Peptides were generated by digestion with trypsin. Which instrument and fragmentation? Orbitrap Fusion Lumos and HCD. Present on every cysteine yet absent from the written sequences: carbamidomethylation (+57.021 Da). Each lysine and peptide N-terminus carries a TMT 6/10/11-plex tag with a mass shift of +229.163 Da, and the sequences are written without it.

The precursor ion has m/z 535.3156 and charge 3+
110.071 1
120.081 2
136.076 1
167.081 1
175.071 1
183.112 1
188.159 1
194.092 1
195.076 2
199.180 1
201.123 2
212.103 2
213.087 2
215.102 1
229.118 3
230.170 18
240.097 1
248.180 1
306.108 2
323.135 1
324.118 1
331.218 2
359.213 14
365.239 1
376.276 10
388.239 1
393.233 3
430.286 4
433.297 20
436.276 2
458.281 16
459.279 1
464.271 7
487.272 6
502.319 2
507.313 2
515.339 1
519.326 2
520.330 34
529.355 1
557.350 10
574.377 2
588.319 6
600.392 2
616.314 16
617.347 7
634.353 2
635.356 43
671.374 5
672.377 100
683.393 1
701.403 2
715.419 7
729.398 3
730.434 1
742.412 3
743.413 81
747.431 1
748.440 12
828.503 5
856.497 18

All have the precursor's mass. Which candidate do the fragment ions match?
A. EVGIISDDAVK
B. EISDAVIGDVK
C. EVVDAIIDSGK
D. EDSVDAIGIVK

(C)
Matched b and y ions by option: 4 for A, 2 for B, 11 for C and 2 for D.

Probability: 99%
Fragment ions:
376.276,y1
433.297,y2
520.330,y3
635.356,y4
748.440,y5
359.213,b1
458.281,b2
557.350,b3
672.377,b4
743.413,b5
856.497,b6
502.319,y3-H2O
617.347,y4-H2O
730.434,y5-H2O
331.218,a1
430.286,a2
529.355,a3
715.419,a5
828.503,a6
201.123,internal ID-CO
215.102,internal VD
229.118,internal ID
230.170,intact tag